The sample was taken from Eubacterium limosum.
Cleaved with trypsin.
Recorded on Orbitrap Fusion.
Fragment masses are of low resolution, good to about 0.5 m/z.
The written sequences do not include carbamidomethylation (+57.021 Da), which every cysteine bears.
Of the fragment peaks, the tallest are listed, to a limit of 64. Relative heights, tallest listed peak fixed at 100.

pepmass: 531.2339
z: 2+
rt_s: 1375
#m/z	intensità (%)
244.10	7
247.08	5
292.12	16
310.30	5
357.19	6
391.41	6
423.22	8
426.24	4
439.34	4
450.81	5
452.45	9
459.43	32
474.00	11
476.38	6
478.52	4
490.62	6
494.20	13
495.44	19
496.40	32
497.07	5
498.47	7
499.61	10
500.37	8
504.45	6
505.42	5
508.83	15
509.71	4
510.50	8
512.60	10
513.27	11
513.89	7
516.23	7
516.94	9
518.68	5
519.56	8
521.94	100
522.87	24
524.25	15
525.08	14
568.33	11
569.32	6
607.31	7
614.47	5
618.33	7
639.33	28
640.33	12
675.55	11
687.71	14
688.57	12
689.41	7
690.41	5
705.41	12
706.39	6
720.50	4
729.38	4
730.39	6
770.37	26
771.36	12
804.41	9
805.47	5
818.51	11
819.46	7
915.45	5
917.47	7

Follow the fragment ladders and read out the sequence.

Taking the precursor at m/z 531.2339 with its charge of 2+, we get a neutral mass of 1060.453 Da.

y ladder from the C-terminus, baseline water + proton = 19.018:
y2 310.30: +291.28 = a gap, perhaps C(+57.02) + M, or K/Q + Y
y3 439.34: +129.04 = E
y4 568.33: +128.99 = E
y5 639.33: +71.00 = A
y6 770.37: +131.04 = M
y7 917.47: +147.10 = F
Gap between the last y ion and the whole peptide (MH+): 143.99 = a gap, perhaps G + S

From the N-terminus, the b series, with one proton (1.007) as its origin:
b? 292.12: +291.11 = a gap, perhaps C(+57.02) + M, or K/Q + Y
b? 423.22: +131.10 = M
b? 494.20: +70.98 = A
b? 915.45: +421.25 = a stretch that the mass alone does not identify
Subtract the last b ion from the whole peptide (MH+, less water): 128.00 = K/Q

Joining the ladders at b 915.45 and y 310.30: 163.28 = Y

So far the sequence reads <143.99>FMAEEY(K/Q), with masses in place of the unread parts.

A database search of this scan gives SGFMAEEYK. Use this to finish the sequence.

143.99 Da is SG, whose residues add up to 144.053.
Its calculated mass is 1060.454 Da, and the precursor gives 1060.453.

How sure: almost certain, 99%
Marked peaks: [(292.12, "b3"), (310.30, "y2"), (423.22, "b4"), (439.34, "y3"), (459.43, "y7^2+"), (494.20, "b5"), (521.94, "parent-H2O^2+"), (568.33, "y4"), (569.32, "y4 isotope"), (639.33, "y5"), (640.33, "y5 isotope"), (770.37, "y6"), (771.36, "y6 isotope"), (915.45, "b8"), (917.47, "y7")]